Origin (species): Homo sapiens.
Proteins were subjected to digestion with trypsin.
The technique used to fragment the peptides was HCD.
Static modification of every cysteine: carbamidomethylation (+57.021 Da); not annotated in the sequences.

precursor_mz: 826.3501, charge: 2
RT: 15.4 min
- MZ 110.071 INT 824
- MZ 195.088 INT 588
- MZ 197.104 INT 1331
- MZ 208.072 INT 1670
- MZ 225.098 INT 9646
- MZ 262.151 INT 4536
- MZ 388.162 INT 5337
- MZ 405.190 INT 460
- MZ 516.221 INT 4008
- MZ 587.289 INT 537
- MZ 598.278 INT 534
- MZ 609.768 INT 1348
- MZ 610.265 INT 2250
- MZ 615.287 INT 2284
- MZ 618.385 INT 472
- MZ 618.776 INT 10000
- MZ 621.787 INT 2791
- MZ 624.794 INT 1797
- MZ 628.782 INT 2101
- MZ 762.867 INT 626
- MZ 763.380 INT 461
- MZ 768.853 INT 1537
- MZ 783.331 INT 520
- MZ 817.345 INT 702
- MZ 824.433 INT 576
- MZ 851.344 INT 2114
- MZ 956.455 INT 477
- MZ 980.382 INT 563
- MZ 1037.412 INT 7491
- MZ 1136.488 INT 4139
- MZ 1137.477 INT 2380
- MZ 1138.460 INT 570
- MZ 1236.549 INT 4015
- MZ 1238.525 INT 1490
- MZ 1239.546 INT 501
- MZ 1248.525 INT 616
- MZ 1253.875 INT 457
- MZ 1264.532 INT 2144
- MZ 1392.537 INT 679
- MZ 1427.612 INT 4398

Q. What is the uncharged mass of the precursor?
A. Evaluating 2 × (m/z − 1.00728) gives 1650.686 Da.

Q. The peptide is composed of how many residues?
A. A total of 15 residues.

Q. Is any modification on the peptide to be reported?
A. Modifications to report: none.

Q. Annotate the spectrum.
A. [(262.151, "y2 +SR"), (851.344, "y8"), (980.382, "y9 +E"), (1037.412, "y10 +G"), (1136.488, "y11 +V"), (1264.532, "y12 +Q"), (1427.612, "y13 +Y"), (225.098, "b2 +SH"), (388.162, "b3 +Y"), (516.221, "b4 +Q"), (615.287, "b5 +V"), (783.331, "b7-H2O"), (197.104, "a2"), (817.345, "p-H2O 2+"), (110.071, "H immonium")]

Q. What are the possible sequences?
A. SHYQVGEGSSNEDSR - 99%